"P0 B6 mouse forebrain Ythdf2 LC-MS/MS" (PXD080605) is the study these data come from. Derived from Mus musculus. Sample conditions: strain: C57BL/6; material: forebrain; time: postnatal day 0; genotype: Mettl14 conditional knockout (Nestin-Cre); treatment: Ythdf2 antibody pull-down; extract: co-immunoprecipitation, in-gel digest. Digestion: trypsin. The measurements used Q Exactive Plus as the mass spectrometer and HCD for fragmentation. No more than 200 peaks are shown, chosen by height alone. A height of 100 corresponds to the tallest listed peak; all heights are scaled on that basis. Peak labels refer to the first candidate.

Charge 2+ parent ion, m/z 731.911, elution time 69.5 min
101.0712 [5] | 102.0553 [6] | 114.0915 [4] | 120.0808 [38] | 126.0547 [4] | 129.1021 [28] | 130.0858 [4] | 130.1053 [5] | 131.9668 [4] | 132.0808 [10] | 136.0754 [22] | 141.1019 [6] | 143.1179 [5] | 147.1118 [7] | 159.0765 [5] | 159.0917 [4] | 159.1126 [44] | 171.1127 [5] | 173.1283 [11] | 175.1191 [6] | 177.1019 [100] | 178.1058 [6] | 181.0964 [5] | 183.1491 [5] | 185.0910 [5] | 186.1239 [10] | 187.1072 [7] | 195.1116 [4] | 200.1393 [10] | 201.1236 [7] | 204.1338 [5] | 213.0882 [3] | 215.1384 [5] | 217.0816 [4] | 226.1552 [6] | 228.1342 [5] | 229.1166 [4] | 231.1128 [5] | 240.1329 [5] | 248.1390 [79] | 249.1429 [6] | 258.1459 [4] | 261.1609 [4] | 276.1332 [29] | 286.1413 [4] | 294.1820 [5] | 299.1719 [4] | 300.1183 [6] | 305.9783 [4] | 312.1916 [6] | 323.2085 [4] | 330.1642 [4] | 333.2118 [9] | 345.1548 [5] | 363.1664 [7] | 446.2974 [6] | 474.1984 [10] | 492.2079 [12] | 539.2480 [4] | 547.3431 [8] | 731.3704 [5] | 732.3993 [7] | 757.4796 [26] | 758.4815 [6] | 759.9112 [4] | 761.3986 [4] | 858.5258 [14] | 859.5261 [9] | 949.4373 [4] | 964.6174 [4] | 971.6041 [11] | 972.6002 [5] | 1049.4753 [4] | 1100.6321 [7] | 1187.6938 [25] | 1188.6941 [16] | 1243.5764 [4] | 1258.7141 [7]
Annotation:
| m/z | ion |
|---|---|
| 147.1118 | y1 +K |
| 333.2118 | y3 +SV |
| 446.2974 | y4 +I |
| 547.3431 | y5 +T |
| 757.4796 | y7 +PI |
| 858.5258 | y8 +T |
| 971.6041 | y9 +I |
| 1187.6938 | y11 +SE |
| 1258.7141 | y12 +A |
| 276.1332 | b2 +[Carbamidomethyl]-FA |
| 363.1664 | b3 +S |
| 492.2079 | b4 +E |
| 129.1021 | y1-H2O |
| 130.0858 | y1-NH3 |
| 345.1548 | b3-H2O |
| 474.1984 | b4-H2O |
| 177.1019 | a1 |
| 248.1390 | a2 |
| 159.0765 | int AS |
| 159.1126 | int SV-CO |
| 173.1283 | int IS-CO |
| 187.1072 | int SV |
| 201.1236 | int IS |
| 215.1384 | int IT |
| 217.0816 | int SE |
| 294.1820 | int ITP-H2O |
| 312.1916 | int ITP |
| 330.1642 | int SEI |
| 102.0553 | imm E |
| 120.0808 | imm F |
| 130.1053 | y1-H2O 13C |
| 178.1058 | a1 13C |
| 249.1429 | a2 13C |
| 758.4815 | y7 13C |
| 859.5261 | y8 13C |
| 972.6002 | y9 13C |
| 1188.6941 | y11 13C |
Best candidate: [Carbamidomethyl]-FASEITPITISVK (0.90)
Mods: carbamidomethylation on the N-terminus; Chemical formula: C67H111N15O21; Bonds covered: 10 of 12; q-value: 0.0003; Taxon: Mus musculus; Stretches of unproven order: P7-I8, S11-V12